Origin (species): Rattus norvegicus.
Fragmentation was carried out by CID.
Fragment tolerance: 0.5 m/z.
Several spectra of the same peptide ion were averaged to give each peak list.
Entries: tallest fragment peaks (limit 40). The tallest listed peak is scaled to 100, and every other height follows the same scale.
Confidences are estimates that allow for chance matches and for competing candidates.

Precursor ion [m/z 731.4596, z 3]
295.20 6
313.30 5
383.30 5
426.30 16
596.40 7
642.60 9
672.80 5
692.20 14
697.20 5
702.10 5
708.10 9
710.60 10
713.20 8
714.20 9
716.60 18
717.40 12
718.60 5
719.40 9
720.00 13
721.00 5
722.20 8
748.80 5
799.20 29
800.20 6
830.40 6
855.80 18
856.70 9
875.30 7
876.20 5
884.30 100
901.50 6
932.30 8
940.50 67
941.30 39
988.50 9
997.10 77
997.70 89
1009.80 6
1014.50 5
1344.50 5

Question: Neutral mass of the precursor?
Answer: Evaluating 3 × (m/z − 1.00728) gives 2191.357 Da.

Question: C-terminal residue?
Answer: That is arginine (R).

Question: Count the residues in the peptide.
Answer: Its length is 20 residues.

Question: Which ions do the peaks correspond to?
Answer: 313.30: b3, 426.30: y3 or b4, 596.40: b6, 642.60: y11^2+, 692.20: y12^2+, 708.10: y19^3+, 748.80: y13^2+, 799.20: y14^2+, 830.40: y6, 855.80: y15^2+, 884.30: b17^2+ or y16^2+, 901.50: y7, 940.50: y17^2+, 988.50: y18-18^2+ or y18-17^2+, 997.10: y18^2+, 1009.80: b19^2+, 1014.50: y8

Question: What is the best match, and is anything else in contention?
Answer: AKLLGLTLVGLVLALYKNHR
Confidence: 99%

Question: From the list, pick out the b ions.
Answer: b3, b6 and b19.

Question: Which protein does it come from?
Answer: Serum paraoxonase/arylesterase 1 (Pon1, P55159), residues 2 to 21.

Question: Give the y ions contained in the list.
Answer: y6, y7, y8, y11, y12, y13, y14, y15, y17, y18 and y19.

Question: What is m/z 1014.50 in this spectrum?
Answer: That's y8 at m/z 1014.50, in other words the last 8 residues (LALYKNHR), charge 1+.